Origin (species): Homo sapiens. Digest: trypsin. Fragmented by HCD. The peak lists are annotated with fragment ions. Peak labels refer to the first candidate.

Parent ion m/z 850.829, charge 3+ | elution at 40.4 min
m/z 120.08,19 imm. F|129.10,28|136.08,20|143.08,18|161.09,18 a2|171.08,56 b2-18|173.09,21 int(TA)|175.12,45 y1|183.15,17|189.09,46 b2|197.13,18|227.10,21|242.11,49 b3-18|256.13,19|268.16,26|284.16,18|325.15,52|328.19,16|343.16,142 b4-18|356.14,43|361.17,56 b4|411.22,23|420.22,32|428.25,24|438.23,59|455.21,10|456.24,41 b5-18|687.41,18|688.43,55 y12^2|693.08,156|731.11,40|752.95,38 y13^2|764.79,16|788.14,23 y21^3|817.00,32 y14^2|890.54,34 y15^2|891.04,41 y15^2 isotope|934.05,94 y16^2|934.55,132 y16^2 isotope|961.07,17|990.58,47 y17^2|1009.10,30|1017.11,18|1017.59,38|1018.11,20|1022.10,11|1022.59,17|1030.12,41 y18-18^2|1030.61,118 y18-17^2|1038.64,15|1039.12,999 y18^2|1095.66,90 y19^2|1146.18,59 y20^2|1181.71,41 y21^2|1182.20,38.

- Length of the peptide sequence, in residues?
  Residue count: 23.

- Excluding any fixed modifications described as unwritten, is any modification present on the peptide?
  No.

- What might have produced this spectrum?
  STATLPLSFKEATLAKRFALKTR
Certainty: 99%
Also possible: none found